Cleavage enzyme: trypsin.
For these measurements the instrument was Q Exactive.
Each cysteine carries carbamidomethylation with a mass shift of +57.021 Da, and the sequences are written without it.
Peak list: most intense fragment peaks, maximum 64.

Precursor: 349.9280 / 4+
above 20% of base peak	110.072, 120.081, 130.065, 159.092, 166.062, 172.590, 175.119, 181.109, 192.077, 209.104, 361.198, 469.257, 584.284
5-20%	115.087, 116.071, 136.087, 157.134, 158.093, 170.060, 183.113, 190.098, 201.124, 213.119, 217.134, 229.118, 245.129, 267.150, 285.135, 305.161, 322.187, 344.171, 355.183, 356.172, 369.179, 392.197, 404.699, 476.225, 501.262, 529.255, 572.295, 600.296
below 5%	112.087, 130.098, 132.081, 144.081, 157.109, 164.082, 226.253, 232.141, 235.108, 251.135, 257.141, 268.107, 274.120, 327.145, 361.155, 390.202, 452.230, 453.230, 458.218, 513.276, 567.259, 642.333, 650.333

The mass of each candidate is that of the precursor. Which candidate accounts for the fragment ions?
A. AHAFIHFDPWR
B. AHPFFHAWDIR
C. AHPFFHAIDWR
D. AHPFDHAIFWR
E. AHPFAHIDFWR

C
In terms of matched b and y ions, the counts are 3 for A, 6 for B, 8 for C, 4 for D and 4 for E.

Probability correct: 99%
Fragment matches:
110.072 imm(H)
209.104 b2
175.119 y1
361.198 y2
469.257 int. FHAI
120.081 imm(F)
181.109 a2
159.092 imm(W)
172.590 y2-NH3^2
217.134 int. PF-CO
600.296 b5
285.135 int. FH
369.179 b6^2
529.255 int. HPFF
245.129 int. PF
158.093 y1-NH3
201.124 int. ID-CO
322.187 int. HAI
344.171 y2-NH3
356.172 int. FHA
476.225 y3
404.699 b7^2
392.197 int. PFF
572.295 a5
229.118 int. ID
112.087 imm(R-NH3)
458.218 y3-H2O
453.230 b4
257.141 int. FH-CO
157.109 y1-H2O
642.333 y5-H2O
452.230 b8-H2O^2
390.202 y6-H2O^2